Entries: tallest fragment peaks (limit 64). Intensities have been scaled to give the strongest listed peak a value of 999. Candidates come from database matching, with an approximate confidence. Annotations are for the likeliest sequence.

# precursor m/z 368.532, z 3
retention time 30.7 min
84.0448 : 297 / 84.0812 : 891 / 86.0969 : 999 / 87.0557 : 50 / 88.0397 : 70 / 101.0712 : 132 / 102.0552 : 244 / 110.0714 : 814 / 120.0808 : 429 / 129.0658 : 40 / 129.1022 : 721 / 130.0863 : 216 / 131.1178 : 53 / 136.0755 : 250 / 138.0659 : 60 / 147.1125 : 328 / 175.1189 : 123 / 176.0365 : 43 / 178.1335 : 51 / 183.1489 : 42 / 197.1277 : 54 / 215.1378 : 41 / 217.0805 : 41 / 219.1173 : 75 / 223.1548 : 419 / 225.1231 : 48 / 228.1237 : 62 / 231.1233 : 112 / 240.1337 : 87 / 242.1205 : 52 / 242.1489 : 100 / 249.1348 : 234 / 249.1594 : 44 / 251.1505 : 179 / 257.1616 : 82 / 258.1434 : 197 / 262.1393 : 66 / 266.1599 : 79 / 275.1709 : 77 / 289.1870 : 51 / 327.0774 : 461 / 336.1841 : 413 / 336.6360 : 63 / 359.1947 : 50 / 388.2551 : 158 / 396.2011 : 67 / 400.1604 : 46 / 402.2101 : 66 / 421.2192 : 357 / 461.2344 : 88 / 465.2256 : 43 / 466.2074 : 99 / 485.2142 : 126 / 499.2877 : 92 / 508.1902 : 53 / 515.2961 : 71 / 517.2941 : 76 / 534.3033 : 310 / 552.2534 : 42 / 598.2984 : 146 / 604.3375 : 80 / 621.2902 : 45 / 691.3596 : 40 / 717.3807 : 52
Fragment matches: 147.11 (y1 +K), 275.17 (y2 +Q), 388.26 (y3 +L), 517.29 (y4 +E), 691.36 (y6 +SS), 231.12 (y6+++), 266.16 (b2 +KH), 129.10 (y1-H2O), 130.09 (y1-NH3), 257.16 (y2-H2O), 258.14 (y2-NH3), 499.29 (y4-H2O), 249.13 (b2-NH3), 396.20 (b3-NH3), 242.12 (b4-NH3++), 84.04 (imm. E-H2O), 84.08 (imm. K-NH3), 86.10 (imm. L/I), 101.07 (imm. Q), 102.06 (imm. E), 110.07 (imm. H), 120.08 (imm. F)
Top hit: KHFSSELQK, confident
Modifications: none | Elemental formula: C49H78N14O15 | Source protein: Importin subunit beta-5 (KAP114, P53067) | Residues: 267-275 | Organism: Saccharomyces cerevisiae | Precursor neutral mass: 1102.574 Da

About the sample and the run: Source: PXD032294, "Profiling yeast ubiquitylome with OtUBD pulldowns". Origin (species): Saccharomyces cerevisiae. Conditions of this sample: material: whole cell lysate, affinity pulldown eluate; medium: YPD; time: mid-exponential phase. Protein cleavage by trypsin. The mass spectrometer was Q Exactive.